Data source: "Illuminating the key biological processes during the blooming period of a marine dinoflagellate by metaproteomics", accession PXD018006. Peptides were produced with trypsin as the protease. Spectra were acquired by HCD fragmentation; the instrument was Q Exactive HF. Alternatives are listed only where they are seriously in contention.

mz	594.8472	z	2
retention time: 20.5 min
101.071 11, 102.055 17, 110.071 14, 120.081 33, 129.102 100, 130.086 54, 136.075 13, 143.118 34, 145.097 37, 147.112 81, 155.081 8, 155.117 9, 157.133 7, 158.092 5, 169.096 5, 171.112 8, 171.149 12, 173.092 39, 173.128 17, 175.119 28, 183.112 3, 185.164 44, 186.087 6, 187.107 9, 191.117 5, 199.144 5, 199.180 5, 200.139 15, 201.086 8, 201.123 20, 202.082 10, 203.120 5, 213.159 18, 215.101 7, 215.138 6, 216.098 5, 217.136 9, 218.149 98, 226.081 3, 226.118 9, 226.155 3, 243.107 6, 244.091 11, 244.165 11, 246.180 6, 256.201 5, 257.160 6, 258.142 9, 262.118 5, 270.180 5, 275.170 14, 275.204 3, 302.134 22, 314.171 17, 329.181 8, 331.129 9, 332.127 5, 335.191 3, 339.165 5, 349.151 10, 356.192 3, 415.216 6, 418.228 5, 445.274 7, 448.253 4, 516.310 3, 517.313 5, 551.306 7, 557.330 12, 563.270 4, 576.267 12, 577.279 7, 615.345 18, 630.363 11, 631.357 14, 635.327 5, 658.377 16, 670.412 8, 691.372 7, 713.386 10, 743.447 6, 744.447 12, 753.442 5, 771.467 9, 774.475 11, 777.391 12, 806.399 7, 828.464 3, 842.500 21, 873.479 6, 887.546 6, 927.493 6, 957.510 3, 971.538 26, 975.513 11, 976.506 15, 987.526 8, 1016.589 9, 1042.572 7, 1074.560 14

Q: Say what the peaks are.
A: 147.112 is y1 +K, 218.149 is y2 +A, 418.228 is y4 +AE, 774.475 is y7 +K[Methyl]TL, 887.546 is y8 +L, 1016.589 is y9 +E, 173.092 is b2 +TA, 302.134 is b3 +E, 415.216 is b4 +L, 557.330 is b5 +K[Methyl], 658.377 is b6 +T, 771.467 is b7 +L, 842.500 is b8 +A, 971.538 is b9 +E, 1042.572 is b10 +A, 129.102 is y1-H2O, 130.086 is y1-NH3, 200.139 is y2-H2O, 201.123 is y2-NH3, 329.181 is y3-H2O, 615.345 is y6-NH3, 155.081 is b2-H2O, 753.442 is b7-H2O, 145.097 is a2, 314.171 is internal AEL, 102.055 is imm(E)

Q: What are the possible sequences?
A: TAELK[Methyl]TLAEAK
Match probability: 90%

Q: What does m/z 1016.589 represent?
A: The ion observed at m/z 1016.589 is y9. It represents the last 9 residues (ELKTLAEAK), charge 1+.

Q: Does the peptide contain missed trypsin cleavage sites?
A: No.